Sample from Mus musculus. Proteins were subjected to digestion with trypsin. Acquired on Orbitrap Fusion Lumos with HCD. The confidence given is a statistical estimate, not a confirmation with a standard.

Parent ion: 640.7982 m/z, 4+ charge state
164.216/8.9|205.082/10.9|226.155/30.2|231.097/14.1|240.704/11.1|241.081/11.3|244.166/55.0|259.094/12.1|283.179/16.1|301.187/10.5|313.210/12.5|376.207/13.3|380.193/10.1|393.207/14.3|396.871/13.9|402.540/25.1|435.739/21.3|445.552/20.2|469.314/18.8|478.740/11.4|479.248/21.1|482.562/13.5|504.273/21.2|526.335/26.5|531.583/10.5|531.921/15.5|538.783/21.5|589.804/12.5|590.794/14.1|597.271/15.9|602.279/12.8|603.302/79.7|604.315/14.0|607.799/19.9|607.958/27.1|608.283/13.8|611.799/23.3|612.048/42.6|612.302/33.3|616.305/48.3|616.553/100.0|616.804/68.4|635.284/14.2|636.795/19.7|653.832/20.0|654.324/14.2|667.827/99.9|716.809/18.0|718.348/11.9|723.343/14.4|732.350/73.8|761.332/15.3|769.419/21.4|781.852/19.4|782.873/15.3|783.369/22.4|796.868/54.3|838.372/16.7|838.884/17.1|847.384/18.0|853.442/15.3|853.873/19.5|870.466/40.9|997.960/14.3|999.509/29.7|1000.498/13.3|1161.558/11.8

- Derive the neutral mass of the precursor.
  In daltons, 2559.164, from (m/z − 1.00728) × 4.

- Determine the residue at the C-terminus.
  K, lysine.

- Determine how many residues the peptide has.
  Residue count: 22.

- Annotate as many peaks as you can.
  244.166 is y2, 469.314 is y4, 526.335 is y5, 769.419 is y7, 870.466 is y8, 435.739 is y8++, 999.509 is y9, 313.210 is b2, 504.273 is b9++, 716.809 is b12++, 226.155 is y2-H2O, 376.207 is y7-H2O++, 853.442 is y8-NH3, 538.783 is b10-H3PO4++, 603.302 is b11-H3PO4++, 667.827 is b12-H3PO4++, 732.350 is b13-H3PO4++, 796.868 is b14-H3PO4++, 847.384 is b15-H3PO4++, 616.305 is p-H3PO4++++, 231.097 is int. ET, 241.081 is int. EE-H2O, 259.094 is int. EE, 283.179 is int. PKG, 616.553 is p-H3PO4++++ M+1, 616.804 is p-H3PO4++++ M+2

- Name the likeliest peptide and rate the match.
  RRPPKGEEGS[+79.9663]EEEETENGPKPK
Conf.: confident, 99%
Runners-up: none close

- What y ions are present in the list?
  y2, y4, y5, y7, y8 and y9.

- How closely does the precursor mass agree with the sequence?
  Using the theoretical m/z of 640.7973, one obtains an error of +1.3 ppm.

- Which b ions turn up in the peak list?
  b2, b9 and b12.